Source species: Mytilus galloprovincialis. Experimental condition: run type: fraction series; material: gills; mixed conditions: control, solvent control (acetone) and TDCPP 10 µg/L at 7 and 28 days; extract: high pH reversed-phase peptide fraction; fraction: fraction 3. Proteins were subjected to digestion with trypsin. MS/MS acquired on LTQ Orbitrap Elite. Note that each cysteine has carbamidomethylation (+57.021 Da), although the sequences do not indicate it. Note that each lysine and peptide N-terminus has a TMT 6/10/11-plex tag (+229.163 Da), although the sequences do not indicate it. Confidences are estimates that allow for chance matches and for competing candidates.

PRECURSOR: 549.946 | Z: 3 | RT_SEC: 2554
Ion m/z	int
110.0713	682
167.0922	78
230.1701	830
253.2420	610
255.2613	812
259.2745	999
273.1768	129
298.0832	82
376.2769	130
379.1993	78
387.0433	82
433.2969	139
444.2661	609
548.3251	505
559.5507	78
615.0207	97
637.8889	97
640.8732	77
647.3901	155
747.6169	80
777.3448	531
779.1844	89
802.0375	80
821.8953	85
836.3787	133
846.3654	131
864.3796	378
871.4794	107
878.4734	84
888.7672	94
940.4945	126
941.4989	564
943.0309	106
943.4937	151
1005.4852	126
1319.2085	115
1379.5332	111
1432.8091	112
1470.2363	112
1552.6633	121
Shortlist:
1. SDETDSHVDGK, 0.99
Chemical formula: C62[13C]8H112N16[15N]2O27; Theoretical neutral mass: 1646.8153 Da; Matched intensity: 38%; Bonds covered: 6 of 10; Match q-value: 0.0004; Observed mass: 1646.816 Da; Order not fixed by the main ion series: S1-D5
Fragment matches: Imm-H = 110.0713, cleaved tag = 230.1701, y1 = 376.2769, y2 = 433.2969, y3 = 548.3251, y4 = 647.3901, b5 = 777.3448, a6 = 836.3787, b6-H2O = 846.3654, b6 = 864.3796, y6 = 871.4794